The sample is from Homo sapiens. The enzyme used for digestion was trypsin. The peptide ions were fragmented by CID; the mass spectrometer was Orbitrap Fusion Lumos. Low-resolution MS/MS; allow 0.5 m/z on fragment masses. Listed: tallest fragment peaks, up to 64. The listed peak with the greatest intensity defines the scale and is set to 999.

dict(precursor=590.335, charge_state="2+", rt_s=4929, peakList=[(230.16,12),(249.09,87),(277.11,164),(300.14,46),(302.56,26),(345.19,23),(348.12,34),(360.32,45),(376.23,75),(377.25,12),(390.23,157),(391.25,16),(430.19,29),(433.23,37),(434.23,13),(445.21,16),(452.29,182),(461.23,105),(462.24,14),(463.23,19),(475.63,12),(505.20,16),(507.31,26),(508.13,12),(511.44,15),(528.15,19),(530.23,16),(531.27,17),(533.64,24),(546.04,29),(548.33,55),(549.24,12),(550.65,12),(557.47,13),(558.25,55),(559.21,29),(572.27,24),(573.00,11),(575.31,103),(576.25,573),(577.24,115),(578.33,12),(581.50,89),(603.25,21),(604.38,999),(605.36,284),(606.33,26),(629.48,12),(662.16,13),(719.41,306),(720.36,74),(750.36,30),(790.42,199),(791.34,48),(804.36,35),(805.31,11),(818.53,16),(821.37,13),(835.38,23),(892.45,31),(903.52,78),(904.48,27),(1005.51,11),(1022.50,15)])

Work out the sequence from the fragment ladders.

The precursor has m/z 590.335 and charge 2+, which gives a neutral mass of 1178.655 Da.

The y ions, taken from the C-terminus, build up from water plus a proton (19.018):
y1 376.23: +357.21 = K(+229.16)
y2 507.31: +131.08 = M
y3 604.38: +97.07 = P
y4 719.41: +115.03 = D
y5 790.42: +71.01 = A
y6 903.52: +113.10 = L/I
Between the last y ion and the whole peptide (MH+): 276.14 = a gap, perhaps E + F, or E + M(+15.99), or L/I + Y

We read the b series from the N-terminus, starting from a proton (1.007):
b2 277.11: +276.10 = a gap, perhaps E + F, or E + M(+15.99), or L/I + Y
b3 390.23: +113.12 = L/I
b4 461.23: +71.00 = A
b5 576.25: +115.02 = D
b7 804.36: +228.11 = a gap, perhaps D + L/I, or E + V, or M + P, or N + N
Between the last b ion and the whole peptide (MH+ - H2O): 357.29 = K(+229.16)

What the steps support is <276.10>LADPMK[+229.1629]; they leave the rest open. Read L as L or I.

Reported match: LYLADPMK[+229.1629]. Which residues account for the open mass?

Gap 276.10 -> LY (276.147)
Peptide mass: 1178.657 Da (calculated).

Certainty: firm, 99%
Fragment assignments:
mz,ion
376.23,y1
507.31,y2
604.38,y3
719.41,y4
360.32,y4++
790.42,y5
903.52,y6
452.29,y6++
277.11,b2
390.23,b3
461.23,b4
576.25,b5
804.36,b7
558.25,b5-H2O
249.09,a2
433.23,a4
548.33,a5
581.50,precursor-H2O++
377.25,y1 isotope
391.25,b3 isotope
462.24,b4 isotope
508.13,y2 isotope
577.24,b5 isotope
605.36,y3 isotope
720.36,y4 isotope
791.34,y5 isotope
805.31,b7 isotope
904.48,y6 isotope